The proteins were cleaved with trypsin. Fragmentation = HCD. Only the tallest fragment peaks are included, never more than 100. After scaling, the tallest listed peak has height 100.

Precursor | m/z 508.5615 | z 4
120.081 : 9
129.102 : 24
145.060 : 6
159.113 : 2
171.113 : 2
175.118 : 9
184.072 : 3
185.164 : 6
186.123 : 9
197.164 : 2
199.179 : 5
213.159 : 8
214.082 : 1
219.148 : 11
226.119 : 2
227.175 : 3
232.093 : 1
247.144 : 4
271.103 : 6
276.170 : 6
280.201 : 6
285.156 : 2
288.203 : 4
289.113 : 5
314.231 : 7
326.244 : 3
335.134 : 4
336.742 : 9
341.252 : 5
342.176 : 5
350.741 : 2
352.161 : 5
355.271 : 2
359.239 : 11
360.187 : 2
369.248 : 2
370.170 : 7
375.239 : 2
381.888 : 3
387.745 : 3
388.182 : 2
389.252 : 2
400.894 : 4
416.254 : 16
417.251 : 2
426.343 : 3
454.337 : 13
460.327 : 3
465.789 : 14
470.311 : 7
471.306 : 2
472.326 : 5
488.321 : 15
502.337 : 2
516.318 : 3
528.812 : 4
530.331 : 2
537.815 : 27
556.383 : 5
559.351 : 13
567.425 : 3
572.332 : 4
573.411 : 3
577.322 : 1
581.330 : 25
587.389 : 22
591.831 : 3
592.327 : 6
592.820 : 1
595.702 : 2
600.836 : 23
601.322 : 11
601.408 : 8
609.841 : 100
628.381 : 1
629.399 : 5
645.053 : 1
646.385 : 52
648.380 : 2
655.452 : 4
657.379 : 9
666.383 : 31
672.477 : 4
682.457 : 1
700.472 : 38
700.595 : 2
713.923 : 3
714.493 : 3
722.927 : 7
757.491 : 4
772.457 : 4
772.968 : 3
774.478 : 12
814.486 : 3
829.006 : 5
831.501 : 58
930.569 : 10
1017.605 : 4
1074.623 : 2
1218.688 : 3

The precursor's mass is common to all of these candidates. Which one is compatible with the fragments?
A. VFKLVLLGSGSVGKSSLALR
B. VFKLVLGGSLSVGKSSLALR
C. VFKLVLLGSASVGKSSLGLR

Option A. b and y ions that find a matching peak: 28 for A, 25 for B and 18 for C.

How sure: 99%
Matched peaks:
120.081 immonium F
145.060 int GS
171.113 int LG
175.118 y1
185.164 int LV-28
186.123 int GK
199.179 int LL-28
213.159 int LV
214.082 int SGS-18
219.148 a2
227.175 int LL
232.093 int SGS
247.144 b2
276.170 int FK
288.203 y2
289.113 int GSGS
326.244 int LVL
341.252 int KLV
350.741 b6(2+)
359.239 y3
360.187 int GKSS
375.239 b3
387.745 y7(2+)
389.252 int FKL
416.254 y8(2+)
454.337 int KLVL
460.327 a4
465.789 y9(2+)
470.311 b4-18
472.326 y4
488.321 b4
528.812 y11-18(2+)
537.815 y11(2+)
559.351 y5
581.330 y12(2+)
587.389 b5
595.702 y18(3+)
600.836 y13-18(2+)
609.841 y13(2+)
628.381 y6-18
646.385 y6
657.379 y14-18(2+)
666.383 y14(2+)
672.477 a6
682.457 b6-18
700.472 b6
713.923 y15-18(2+)
722.927 y15(2+)
772.457 y16(2+)
774.478 y7
829.006 y17(2+)
831.501 y8
930.569 y9
1017.605 y10
1074.623 y11